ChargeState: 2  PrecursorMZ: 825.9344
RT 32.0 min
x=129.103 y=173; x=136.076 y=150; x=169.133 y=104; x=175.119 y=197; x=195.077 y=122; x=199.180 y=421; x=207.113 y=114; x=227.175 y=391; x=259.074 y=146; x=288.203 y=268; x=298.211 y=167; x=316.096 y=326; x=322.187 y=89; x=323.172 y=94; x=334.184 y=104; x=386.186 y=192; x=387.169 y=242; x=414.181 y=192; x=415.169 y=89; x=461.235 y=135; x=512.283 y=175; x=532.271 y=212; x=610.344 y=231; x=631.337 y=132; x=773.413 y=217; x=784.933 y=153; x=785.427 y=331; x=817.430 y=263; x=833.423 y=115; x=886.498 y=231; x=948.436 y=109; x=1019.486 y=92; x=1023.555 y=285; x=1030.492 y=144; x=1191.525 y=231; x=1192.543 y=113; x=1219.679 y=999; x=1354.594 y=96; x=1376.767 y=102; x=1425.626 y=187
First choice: QM[+15.9949]GVPVHINIEEIR [90%]
Explained intensity: 41%
Bond coverage: 6 of 13
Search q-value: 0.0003
Observed mass: 1649.854 Da
Residues the ladder does not order: Q1-V4, P5-V6, N9-E12
Peak annotations:
175.119  y1
259.074  b2-NH3
288.203  y2
316.096  b3-NH3
414.181  b4-H2O
415.169  b4-NH3
512.283  y8^2
610.344  y10^2
773.413  y6
886.498  y7
1023.555  y8
1219.679  y10
Probably mixed in: IIAYGDADAMVAGGAEK, 2+, precursor 826.40. Ions: b2 227.175, b3 298.211, y5 461.235, y6 532.271, y7 631.337, y9 833.423, y11 1019.486, y13 1191.525, y14 1354.594, y15 1425.626

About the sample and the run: Proteolysis: trypsin. Data acquired on Q Exactive.